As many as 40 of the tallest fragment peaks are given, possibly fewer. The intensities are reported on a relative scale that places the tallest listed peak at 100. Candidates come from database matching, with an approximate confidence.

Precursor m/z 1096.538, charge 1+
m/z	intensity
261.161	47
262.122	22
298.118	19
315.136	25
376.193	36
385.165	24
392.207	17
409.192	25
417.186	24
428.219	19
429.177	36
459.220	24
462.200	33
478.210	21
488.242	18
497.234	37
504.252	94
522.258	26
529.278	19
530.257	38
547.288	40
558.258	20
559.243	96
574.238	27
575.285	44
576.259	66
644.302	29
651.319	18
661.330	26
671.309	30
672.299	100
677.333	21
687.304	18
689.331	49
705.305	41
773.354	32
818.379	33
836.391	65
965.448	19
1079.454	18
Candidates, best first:
#1 FLDQANFEL (very strong)
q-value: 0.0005; Source protein: Dedicator of cytokinesis protein 1 (DOCK1, Q14185); Position in protein: 1011-1019; Order not shown by the fragments: F1-L2
Peak labels: 261.16 is b2, 262.12 is int NF, 315.14 is int DQA, 376.19 is b3, 428.22 is int LDQA, 429.18 is int DQAN, 462.20 is int ANFE, 504.25 is b4, 522.26 is y4, 547.29 is a5, 558.26 is b5-17, 575.29 is b5, 576.26 is y5-17, 661.33 is a6, 671.31 is b6-18, 672.30 is b6-17, 689.33 is b6, 818.38 is b7-18, 836.39 is b7, 965.45 is b8

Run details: Material from Homo sapiens was analysed. Sample conditions: material: pancreatic islets; clinical group: non-diabetic donor; treatment: none (untreated); extract: HLA class I-bound peptides (W6/32 immunoprecipitation). The peptides went into the measurement without being digested by a protease. Data acquired on timsTOF SCP.